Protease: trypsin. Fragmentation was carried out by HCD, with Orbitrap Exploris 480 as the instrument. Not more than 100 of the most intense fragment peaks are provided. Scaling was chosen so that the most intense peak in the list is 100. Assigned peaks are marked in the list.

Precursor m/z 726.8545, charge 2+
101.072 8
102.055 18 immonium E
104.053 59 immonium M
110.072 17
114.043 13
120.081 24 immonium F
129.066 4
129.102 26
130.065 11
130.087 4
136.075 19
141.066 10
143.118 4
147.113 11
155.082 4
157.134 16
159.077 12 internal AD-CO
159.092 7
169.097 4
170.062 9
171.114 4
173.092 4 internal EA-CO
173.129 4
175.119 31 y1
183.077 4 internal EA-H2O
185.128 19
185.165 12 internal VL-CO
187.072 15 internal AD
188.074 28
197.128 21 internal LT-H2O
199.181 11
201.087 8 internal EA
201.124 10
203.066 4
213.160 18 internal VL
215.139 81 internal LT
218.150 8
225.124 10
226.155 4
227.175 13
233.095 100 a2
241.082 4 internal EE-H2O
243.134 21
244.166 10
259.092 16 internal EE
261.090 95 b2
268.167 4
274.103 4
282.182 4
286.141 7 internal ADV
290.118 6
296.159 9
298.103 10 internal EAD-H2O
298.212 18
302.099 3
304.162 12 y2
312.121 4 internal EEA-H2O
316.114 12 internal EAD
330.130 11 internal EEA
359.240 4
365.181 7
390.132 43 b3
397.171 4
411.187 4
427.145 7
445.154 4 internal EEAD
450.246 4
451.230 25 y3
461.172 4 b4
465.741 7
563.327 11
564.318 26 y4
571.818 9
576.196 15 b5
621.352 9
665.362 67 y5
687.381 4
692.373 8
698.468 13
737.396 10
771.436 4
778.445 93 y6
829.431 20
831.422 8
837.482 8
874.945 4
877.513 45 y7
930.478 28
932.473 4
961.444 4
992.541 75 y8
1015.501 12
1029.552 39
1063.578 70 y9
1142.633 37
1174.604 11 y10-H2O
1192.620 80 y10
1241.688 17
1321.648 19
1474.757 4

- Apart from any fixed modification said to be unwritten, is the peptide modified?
  No modifications to list.

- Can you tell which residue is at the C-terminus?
  Arginine [R].

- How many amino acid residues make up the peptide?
  Length: 12 residues.

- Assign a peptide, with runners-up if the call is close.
  MEEADVLTLFER (99%)